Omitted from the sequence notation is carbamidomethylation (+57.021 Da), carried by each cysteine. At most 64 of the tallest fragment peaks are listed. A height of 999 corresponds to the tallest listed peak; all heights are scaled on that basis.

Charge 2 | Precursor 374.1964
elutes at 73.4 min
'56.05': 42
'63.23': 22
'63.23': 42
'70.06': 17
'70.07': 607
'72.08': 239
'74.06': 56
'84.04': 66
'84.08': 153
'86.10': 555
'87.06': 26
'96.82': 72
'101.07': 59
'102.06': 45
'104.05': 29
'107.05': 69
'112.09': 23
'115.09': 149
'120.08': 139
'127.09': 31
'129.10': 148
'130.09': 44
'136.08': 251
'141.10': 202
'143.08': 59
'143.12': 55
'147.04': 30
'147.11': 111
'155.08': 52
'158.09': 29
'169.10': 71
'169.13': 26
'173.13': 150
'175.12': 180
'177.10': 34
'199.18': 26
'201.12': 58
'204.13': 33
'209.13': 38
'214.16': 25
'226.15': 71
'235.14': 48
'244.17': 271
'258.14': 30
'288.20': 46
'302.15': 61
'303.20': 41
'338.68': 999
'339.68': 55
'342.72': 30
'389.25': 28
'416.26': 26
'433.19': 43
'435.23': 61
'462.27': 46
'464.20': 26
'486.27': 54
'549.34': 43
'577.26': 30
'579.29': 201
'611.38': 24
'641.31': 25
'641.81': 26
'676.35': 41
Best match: APGFMPK, fairly confident, 90%
Modifications: none | Calculated monoisotopic mass: 746.3785 Da | Bonds covered: 4 of 6 | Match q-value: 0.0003 | Neutral mass: 746.378 Da
Fragment annotation:
70.07	imm. P
84.08	imm. K-NH3
104.05	imm. M
120.08	imm. F
127.09	internal-PG-CO
129.10	y1-H2O
130.09	y1-NH3
141.10	a2
147.11	y1
155.08	internal-PG
169.10	b2
226.15	y2-H2O
244.17	y2
302.15	internal-PGF
338.68	y6^2
433.19	internal-PGFM
579.29	y5
676.35	y6

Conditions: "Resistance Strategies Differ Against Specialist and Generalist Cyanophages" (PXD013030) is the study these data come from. The protease used was trypsin. The fragmentation method was HCD, and the measurements were made on Q Exactive.